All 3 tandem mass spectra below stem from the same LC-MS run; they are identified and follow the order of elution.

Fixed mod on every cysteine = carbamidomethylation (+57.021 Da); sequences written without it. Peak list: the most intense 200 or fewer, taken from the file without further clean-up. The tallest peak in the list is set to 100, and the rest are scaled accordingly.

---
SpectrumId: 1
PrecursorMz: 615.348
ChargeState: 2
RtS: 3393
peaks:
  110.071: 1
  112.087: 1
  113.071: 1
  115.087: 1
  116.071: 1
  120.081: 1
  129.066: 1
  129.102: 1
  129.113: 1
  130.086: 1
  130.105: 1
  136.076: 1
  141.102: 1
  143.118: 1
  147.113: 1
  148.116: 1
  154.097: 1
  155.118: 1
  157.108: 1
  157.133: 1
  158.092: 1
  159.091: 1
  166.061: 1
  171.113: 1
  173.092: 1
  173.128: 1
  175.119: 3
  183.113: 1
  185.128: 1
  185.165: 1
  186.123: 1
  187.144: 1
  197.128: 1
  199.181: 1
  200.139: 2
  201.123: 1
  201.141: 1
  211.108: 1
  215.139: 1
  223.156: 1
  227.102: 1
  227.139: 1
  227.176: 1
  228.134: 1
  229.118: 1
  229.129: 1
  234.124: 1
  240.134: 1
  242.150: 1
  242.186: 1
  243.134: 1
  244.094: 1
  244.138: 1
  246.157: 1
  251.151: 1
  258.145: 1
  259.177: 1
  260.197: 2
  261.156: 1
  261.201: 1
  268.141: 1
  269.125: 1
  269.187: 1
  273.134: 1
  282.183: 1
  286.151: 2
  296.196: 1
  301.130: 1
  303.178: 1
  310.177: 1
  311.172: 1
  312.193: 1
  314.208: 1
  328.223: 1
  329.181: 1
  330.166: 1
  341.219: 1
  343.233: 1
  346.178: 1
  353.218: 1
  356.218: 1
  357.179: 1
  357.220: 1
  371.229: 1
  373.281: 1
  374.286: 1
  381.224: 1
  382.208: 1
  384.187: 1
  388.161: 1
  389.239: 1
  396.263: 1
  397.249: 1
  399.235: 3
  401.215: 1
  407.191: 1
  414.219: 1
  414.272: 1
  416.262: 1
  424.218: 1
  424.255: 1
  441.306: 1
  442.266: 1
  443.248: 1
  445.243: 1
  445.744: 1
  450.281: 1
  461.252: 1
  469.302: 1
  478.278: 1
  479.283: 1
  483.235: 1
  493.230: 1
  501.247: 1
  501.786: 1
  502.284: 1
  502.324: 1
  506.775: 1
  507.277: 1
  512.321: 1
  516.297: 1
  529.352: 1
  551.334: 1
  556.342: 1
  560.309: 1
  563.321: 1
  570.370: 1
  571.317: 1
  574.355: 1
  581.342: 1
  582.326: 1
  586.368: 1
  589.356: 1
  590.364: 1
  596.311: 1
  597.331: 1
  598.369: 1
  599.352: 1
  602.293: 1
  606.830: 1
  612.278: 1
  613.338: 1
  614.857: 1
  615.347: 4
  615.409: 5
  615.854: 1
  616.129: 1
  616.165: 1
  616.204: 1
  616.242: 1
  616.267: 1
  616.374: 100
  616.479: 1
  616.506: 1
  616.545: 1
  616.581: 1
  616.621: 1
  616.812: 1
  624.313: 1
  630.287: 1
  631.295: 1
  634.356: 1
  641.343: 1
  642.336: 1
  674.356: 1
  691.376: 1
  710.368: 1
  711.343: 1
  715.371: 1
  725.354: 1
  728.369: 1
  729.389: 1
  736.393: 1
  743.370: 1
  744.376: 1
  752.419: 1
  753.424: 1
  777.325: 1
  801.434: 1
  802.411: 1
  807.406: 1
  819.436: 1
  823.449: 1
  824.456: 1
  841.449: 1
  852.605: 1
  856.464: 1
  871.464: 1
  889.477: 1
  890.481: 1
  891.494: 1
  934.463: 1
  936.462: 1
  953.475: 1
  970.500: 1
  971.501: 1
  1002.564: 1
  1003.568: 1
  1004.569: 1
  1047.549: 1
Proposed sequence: NLIHYSIELK
Conf.: almost certain
Peak assignments: 147.113 = y1, 260.197 = y2, 389.239 = y3, 502.324 = y4, 589.356 = y5, 752.419 = y6, 889.477 = y7, 445.243 = y7(2+), 1002.564 = y8, 501.786 = y8(2+), 228.134 = b2, 341.219 = b3, 478.278 = b4, 641.343 = b5, 728.369 = b6, 970.500 = b8, 129.102 = y1-H2O, 130.086 = y1-NH3, 242.186 = y2-H2O, 371.229 = y3-H2O, 871.464 = y7-H2O, 211.108 = b2-NH3, 461.252 = b4-NH3, 624.313 = b5-NH3, 710.368 = b6-H2O, 711.343 = b6-NH3, 823.449 = b7-H2O, 953.475 = b8-NH3, 200.139 = a2, 450.281 = a4, 606.830 = precursor-NH3(2+), 615.347 = precursor(2+), 330.166 = internal SIE, 356.218 = internal IEL, 388.161 = internal HYS, 443.248 = internal SIEL, 493.230 = internal YSIE, 501.247 = internal IHYS, 110.071 = immonium H, 136.076 = immonium Y, 130.105 = y1-H2O M+1, 148.116 = y1 M+1, 201.141 = a2 M+1, 261.201 = y2 M+1, 357.220 = internal IEL M+1, 445.744 = y7(2+) M+1, 479.283 = b4 M+1, 502.284 = y8(2+) M+1, 590.364 = y5 M+1, 615.854 = precursor(2+) M+1, 753.424 = y6 M+1, 824.456 = b7-H2O M+1, 890.481 = y7 M+1, 971.501 = b8 M+1, 1003.568 = y8 M+1, 1004.569 = y8 M+2
Looks chimeric with: AILDQGPLNYK (2+), giving 185.128 = b2, 310.177 = y2, 424.218 = y3, 634.356 = y5, 691.376 = y6, 819.436 = y7, 934.463 = y8, 1047.549 = y9

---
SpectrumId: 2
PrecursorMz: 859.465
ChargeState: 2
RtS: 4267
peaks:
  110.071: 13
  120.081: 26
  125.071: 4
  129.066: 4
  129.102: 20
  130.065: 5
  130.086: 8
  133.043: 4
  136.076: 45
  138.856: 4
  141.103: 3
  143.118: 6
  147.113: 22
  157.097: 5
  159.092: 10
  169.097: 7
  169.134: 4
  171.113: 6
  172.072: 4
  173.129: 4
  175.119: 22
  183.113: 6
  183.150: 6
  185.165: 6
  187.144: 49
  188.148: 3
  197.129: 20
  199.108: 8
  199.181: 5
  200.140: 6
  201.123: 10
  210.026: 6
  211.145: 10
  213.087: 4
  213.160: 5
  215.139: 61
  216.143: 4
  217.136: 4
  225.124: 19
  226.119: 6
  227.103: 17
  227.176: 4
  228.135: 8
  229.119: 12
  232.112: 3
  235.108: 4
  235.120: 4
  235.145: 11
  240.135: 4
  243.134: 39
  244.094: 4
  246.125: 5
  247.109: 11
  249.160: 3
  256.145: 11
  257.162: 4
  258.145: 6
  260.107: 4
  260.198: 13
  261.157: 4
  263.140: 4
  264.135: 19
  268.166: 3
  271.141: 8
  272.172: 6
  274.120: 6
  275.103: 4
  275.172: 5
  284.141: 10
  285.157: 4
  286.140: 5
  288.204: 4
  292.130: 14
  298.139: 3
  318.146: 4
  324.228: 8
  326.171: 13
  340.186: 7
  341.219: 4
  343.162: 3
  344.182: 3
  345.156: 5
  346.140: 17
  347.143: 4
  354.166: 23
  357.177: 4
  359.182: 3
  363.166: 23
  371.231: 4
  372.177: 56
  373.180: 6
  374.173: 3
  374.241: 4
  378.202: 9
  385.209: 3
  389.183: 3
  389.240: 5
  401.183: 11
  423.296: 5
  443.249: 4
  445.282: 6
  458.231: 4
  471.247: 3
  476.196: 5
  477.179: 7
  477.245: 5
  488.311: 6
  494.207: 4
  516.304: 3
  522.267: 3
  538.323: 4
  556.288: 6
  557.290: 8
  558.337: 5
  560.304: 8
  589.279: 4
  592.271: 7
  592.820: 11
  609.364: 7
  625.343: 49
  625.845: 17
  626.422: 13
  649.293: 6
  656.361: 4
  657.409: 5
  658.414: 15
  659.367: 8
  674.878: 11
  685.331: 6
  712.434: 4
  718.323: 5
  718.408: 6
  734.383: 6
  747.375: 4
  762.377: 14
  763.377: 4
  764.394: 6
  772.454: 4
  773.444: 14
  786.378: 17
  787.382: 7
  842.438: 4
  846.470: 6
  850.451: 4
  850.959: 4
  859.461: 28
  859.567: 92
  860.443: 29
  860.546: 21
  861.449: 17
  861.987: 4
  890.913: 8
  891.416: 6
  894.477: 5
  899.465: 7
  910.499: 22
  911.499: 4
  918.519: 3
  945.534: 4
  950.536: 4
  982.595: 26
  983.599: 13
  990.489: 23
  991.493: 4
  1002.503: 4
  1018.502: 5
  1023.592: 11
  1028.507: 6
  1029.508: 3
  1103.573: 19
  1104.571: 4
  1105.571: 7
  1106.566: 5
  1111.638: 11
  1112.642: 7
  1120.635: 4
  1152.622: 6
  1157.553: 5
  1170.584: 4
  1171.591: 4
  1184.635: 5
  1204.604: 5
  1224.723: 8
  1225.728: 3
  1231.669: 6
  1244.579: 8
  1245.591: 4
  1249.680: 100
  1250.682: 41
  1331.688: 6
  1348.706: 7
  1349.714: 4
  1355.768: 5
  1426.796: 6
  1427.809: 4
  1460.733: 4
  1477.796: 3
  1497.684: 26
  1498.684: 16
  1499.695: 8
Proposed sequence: QYAMIEPLIVDAVQK
Conf.: almost certain
Peak assignments: 147.113 = y1, 275.172 = y2, 374.241 = y3, 445.282 = y4, 560.304 = y5, 659.367 = y6, 772.454 = y7, 982.595 = y9, 1111.638 = y10, 1224.723 = y11, 1355.768 = y12, 1426.796 = y13, 292.130 = b2, 363.166 = b3, 494.207 = b4, 129.102 = y1-H2O, 130.086 = y1-NH3, 257.162 = y2-H2O, 258.145 = y2-NH3, 274.120 = b2-H2O, 275.103 = b2-NH3, 345.156 = b3-H2O, 346.140 = b3-NH3, 476.196 = b4-H2O, 477.179 = b4-NH3, 589.279 = b5-H2O, 718.323 = b6-H2O, 264.135 = a2, 850.451 = precursor-H2O(2+), 859.461 = precursor(2+), 136.076 = immonium Y, 347.143 = b3-NH3 M+1, 850.959 = precursor-H2O(2+) M+1, 983.599 = y9 M+1, 1112.642 = y10 M+1, 1225.728 = y11 M+1, 1427.809 = y13 M+1

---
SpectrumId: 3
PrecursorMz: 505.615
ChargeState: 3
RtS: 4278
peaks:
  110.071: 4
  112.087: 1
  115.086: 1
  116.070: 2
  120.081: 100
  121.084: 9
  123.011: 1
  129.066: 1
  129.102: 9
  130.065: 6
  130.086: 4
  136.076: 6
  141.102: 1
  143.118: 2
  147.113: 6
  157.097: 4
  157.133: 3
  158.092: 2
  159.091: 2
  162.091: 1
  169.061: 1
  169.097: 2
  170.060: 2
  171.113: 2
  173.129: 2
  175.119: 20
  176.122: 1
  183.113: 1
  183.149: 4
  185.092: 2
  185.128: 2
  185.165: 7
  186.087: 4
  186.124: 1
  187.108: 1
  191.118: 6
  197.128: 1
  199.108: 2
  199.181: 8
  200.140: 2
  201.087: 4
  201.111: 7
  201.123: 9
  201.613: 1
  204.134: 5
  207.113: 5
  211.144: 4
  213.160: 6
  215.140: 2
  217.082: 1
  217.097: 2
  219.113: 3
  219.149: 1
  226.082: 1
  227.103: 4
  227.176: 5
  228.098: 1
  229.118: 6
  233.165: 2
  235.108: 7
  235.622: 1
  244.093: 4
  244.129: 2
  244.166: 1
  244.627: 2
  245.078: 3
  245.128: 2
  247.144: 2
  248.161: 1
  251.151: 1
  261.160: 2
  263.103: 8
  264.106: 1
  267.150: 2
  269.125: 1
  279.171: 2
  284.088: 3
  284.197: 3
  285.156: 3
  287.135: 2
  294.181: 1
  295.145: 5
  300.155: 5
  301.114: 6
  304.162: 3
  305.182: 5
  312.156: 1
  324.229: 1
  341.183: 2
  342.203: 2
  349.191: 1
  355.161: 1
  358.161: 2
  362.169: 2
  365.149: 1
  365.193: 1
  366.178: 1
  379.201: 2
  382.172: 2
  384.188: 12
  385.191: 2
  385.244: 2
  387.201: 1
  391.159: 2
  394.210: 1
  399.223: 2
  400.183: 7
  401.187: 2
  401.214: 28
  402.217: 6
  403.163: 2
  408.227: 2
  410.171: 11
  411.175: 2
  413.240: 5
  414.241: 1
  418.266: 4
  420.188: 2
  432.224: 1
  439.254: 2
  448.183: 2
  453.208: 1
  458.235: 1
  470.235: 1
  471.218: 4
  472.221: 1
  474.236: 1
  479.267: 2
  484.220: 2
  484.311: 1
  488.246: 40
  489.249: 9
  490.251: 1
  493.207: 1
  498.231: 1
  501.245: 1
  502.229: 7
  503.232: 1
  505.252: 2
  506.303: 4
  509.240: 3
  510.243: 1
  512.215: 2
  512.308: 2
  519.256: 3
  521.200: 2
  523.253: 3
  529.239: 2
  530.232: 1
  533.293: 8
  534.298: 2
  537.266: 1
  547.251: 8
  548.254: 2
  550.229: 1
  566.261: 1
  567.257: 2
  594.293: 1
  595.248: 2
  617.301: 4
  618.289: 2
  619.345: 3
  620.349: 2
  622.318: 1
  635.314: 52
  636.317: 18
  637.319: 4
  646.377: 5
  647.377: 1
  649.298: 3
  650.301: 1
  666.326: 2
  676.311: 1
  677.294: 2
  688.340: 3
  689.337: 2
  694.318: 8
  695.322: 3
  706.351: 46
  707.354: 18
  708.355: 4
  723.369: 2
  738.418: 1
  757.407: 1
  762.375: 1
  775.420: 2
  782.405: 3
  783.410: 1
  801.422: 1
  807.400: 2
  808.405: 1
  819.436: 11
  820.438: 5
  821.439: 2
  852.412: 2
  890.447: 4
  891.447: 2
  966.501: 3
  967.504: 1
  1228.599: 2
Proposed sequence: LVAEVLDELDLTGK
Conf.: highly likely
Peak assignments: 147.113 = y1, 204.134 = y2, 305.182 = y3, 418.266 = y4, 533.293 = y5, 267.150 = y5(2+), 646.377 = y6, 775.420 = y7, 890.447 = y8, 213.160 = b2, 284.197 = b3, 413.240 = b4, 512.308 = b5, 129.102 = y1-H2O, 130.086 = y1-NH3, 186.124 = y2-H2O, 187.108 = y2-NH3, 201.123 = y4-NH3(2+), 757.407 = y7-H2O, 185.165 = a2, 385.244 = a4, 484.311 = a5, 414.241 = b4 M+1, 534.298 = y5 M+1, 647.377 = y6 M+1, 891.447 = y8 M+1
Looks chimeric with: VGQDFFLAFSPER (3+), giving 157.097 = b2, 175.119 = y1, 285.156 = b3, 304.162 = y2, 400.183 = b4, 401.214 = y3, 488.246 = y4, 547.251 = b5, 635.314 = y5, 694.318 = b6, 706.351 = y6, 807.400 = b7, 819.436 = y7, 966.501 = y8, 1228.599 = y10

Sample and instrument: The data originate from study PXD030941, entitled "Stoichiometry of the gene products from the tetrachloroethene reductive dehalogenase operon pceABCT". The analysed material came from Dehalobacter restrictus. Cell-free extracts and soluble and membrane fractions from cultures grown on H2 with tetrachloroethene were analysed by discovery shotgun proteomics. These runs guided peptide selection for a targeted, heavy-peptide quantification. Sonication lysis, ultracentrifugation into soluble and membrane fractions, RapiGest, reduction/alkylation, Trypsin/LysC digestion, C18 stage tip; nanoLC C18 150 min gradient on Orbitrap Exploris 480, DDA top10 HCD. The protein sample was treated with trypsin for digestion. Fragment spectra were generated by HCD and measured on Orbitrap Exploris 480.